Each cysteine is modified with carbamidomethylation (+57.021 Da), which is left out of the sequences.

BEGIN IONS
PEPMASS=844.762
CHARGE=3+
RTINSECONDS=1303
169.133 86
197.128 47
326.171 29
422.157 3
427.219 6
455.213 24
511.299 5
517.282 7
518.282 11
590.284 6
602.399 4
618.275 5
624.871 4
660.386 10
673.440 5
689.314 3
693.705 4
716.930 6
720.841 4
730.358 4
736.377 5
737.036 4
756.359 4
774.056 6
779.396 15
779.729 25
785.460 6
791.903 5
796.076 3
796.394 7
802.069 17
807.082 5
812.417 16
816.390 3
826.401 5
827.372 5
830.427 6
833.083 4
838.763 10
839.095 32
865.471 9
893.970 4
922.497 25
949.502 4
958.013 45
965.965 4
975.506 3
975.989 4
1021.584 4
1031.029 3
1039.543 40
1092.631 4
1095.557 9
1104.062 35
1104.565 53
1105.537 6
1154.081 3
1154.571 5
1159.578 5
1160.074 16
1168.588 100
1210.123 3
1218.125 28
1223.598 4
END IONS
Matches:
1) PVEEYANCHLARAPNHAVVTRK (confidence 90%)
Chemical formula: C109H174N36O32S | Bonds covered: 15 of 21 | From protein: Serotransferrin (TF, P02787) | Protein's organism: Homo sapiens | Precursor neutral mass: 2531.264 Da | Order taken from the database: P14-H16, V18-K22
Fragment ions: 169.133 is a2, 197.128 is b2, 326.171 is b3, 422.157 is int(EEY), 427.219 is a4, 455.213 is b4, 511.299 is y9^2+, 590.284 is a5, 602.399 is y5, 618.275 is b5, 624.871 is y11^2+, 660.386 is y12^2+, 673.440 is y6, 689.314 is b6, 716.930 is y13^2+, 720.841 is b12^2+, 736.377 is y19^3+, 756.359 is b13^2+, 779.396 is y20^3+, 779.729 is y20^3+ isotope, 785.460 is y14^2+, 812.417 is y21^3+, 838.763 is parent-18^3+, 839.095 is parent-17^3+, 865.471 is y15^2+, 922.497 is y16^2+, 949.502 is y17-17^2+, 958.013 is y17^2+, 965.965 is b17^2+, 1021.584 is y9, 1031.029 is y18-17^2+, 1039.543 is y18^2+, 1092.631 is y10, 1095.557 is y19-17^2+, 1104.062 is y19^2+, 1104.565 is y19^2+ isotope, 1159.578 is y20-18^2+, 1160.074 is y20-17^2+, 1168.588 is y20^2+, 1218.125 is y21^2+

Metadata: Source organism: Homo sapiens. The digestion used trypsin. MS2 fragmentation method: HCD.